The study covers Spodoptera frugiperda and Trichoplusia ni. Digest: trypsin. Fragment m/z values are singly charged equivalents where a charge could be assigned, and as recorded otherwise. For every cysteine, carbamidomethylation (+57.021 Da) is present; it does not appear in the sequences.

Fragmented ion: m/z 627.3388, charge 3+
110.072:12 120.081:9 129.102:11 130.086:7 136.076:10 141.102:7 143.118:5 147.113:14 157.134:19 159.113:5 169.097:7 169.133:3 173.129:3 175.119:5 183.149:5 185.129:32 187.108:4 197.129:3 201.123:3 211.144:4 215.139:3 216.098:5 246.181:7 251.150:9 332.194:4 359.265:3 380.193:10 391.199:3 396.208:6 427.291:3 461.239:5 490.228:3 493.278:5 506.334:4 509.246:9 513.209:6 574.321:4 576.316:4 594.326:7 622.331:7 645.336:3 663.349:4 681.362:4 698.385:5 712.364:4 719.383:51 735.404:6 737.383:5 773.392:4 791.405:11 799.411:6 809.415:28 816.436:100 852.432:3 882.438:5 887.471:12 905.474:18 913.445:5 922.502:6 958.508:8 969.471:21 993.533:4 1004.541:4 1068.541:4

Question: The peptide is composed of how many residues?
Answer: The peptide is 17 residues long.

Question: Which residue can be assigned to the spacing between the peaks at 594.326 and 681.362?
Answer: Delta = 87.036; match: serine (S) (residue mass 87.032).

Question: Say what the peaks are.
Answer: 175.119 [y1]; 509.246 [y4]; 622.331 [y5]; 719.383 [y6]; 816.436 [y7]; 887.471 [y8]; 958.508 [y9]; 251.150 [b2]; 380.193 [b3]; 493.278 [b4]; 594.326 [b5]; 681.362 [b6]; 809.415 [b7]; 922.502 [b8]; 993.533 [b9]; 799.411 [y7-NH3]; 576.316 [b5-H2O]; 663.349 [b6-H2O]; 791.405 [b7-H2O]; 396.208 [b7-H2O 2+]; 905.474 [b8-NH3]; 141.102 [AP-CO internal]; 157.134 [LA-CO internal]; 169.097 [AP internal]; 183.149 [PL-CO internal]; 185.129 [LA internal]; 197.129 [LT-H2O internal]; 211.144 [PL internal]; 215.139 [LT internal]; 216.098 [SQ internal]; 391.199 [LYN internal]; 110.072 [H immonium]; 136.076 [Y immonium]

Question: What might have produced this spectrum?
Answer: LHELTSQLAAPPLYNGR
Estimated probability: 0.99

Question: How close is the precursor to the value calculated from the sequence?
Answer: Calculation gives m/z 627.3390, hence an error of -0.3 ppm.